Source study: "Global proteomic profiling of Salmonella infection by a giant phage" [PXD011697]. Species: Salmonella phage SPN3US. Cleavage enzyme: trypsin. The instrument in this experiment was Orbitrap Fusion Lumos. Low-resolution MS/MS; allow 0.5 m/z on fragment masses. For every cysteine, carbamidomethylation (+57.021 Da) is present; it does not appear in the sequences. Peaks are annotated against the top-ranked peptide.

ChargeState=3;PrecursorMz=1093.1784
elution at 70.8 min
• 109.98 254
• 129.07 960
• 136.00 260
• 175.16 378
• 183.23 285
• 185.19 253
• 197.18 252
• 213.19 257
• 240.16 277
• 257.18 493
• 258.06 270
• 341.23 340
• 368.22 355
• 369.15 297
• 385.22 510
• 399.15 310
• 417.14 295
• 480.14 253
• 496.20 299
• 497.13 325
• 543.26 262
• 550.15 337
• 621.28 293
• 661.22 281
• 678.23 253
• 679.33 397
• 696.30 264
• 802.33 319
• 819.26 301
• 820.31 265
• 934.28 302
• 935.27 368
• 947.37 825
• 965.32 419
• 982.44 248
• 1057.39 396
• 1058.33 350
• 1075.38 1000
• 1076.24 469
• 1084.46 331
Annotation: 175.16 [y1 +R]; 417.14 [y3 +IE]; 802.33 [y6 +AQW]; 934.28 [y15 2+]; 341.23 [b3 +KVL]; 696.30 [b7]; 1057.39 [b19 2+]; 109.98 [immonium H]; 136.00 [immonium Y]
Call: KVLAGNLFGEEDHPQYEQGM[+15.9949]SEAQWIER
Certainty: highly likely, 90%
Runners-up: -
PTMs: oxidation on M20
Monoisotopic mass: 3276.5146 Da
Error: -0.4 ppm
Bonds covered: 7 of 27
From protein: Putative virion structural protein 23 (SPN3US_0245, G5DEY8)
Residues: 65-92
Organism: Salmonella phage
Precursor neutral mass: 3276.513 Da
Order not fixed by the main ion series: K1-L3, A4-L7, F8-H13, P14-G19, M20-E22, A23-W25, I26-E27